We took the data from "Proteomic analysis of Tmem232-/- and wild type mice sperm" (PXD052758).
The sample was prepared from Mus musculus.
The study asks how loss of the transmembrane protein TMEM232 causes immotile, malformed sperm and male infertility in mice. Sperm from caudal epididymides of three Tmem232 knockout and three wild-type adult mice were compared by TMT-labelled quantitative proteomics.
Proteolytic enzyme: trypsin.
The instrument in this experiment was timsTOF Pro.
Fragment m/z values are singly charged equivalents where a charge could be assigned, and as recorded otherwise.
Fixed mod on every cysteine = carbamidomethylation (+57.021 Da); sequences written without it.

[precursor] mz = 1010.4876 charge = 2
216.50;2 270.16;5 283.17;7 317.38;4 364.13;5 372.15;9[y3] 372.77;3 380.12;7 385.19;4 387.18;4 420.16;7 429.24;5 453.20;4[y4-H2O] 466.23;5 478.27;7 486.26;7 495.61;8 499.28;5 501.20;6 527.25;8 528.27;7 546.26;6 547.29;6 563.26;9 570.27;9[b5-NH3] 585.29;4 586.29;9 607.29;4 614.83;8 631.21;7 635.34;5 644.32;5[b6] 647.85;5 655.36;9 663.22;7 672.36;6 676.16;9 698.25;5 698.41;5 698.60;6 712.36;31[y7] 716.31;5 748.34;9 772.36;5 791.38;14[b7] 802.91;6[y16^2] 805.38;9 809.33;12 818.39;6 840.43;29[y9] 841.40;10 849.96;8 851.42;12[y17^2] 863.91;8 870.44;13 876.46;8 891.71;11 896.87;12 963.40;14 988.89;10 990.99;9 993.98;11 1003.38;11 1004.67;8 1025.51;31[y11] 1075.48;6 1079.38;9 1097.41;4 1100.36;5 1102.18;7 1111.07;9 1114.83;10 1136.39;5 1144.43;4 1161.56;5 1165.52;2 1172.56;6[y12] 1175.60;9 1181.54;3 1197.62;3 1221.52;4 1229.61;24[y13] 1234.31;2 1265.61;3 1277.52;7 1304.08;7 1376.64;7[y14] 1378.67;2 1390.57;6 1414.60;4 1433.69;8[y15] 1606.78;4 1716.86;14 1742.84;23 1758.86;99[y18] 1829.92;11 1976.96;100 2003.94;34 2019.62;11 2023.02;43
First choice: NFGPK[+43.0058]GFGFGQGAGALVHSE (90%)
Theoretical neutral mass: 2018.9599 Da
Share of listed intensity explained: 28%
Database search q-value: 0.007
Protein: Cysteine and glycine-rich protein 1 (Csrp1, P97315)
Residues: 174-193
Species: Mus musculus
Neutral mass: 2018.961 Da
Residues whose order the peaks leave open: N1-F2, G10-Q11, G12-A13, G14-V17, H18-E20